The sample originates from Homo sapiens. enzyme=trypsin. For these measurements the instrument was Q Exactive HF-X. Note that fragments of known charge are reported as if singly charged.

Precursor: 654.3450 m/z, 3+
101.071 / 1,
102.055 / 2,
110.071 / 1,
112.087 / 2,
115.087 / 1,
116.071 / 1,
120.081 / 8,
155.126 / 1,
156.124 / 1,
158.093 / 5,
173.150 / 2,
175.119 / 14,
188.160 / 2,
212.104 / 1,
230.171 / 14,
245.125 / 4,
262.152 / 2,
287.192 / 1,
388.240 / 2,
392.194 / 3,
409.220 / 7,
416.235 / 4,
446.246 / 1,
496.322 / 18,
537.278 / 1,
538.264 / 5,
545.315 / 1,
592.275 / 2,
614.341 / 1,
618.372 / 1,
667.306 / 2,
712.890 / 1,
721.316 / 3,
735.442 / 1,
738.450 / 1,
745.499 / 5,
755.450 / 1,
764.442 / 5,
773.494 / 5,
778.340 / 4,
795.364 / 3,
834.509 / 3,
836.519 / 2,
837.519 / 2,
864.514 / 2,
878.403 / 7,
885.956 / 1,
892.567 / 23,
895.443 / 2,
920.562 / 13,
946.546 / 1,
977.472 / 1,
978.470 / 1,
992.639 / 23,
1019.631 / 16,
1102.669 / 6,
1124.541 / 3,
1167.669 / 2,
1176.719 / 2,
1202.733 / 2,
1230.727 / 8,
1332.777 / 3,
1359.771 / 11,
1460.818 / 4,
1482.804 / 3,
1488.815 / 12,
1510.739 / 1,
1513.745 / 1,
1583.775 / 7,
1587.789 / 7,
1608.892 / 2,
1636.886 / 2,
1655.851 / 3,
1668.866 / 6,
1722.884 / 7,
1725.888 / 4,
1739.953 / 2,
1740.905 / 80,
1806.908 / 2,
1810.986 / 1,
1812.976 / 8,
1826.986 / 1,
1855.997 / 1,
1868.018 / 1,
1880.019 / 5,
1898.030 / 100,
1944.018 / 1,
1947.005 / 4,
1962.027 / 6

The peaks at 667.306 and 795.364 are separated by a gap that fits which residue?
Observed difference: 128.058. Matching residue: glutamine (Q). Residue mass: 128.059.

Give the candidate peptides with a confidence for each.
[TMT6plex]-GEK[TMT6plex]FVM[Oxidation]QEEFSR
Assignment confidence: near certain

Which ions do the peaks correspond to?
101.071 immonium Q
102.055 immonium E
112.087 immonium R-NH3
120.081 immonium F
158.093 y1-NH3
175.119 y1
230.171 whole tag
245.125 y2-NH3
262.152 y2
287.192 b1
388.240 a2
392.194 y3-NH3
409.220 y3
416.235 b2
538.264 y4
667.306 y5
745.499 a3
773.494 b3
778.340 y6-NH3
795.364 y6
878.403 y7-CH4SO
892.567 a4
920.562 b4
977.472 y8-CH4SO
978.470 y8-CH4SO+i
1019.631 b5
1102.669 b6-CH4SO
1124.541 y9-CH4SO
1230.727 b7-CH4SO
1359.771 b8-CH4SO
1488.815 b9-CH4SO

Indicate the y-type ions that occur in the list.
y1, y2, y3, y4, y5 and y6.

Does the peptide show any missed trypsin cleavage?
Cleavage did not occur after K3; the total is 1.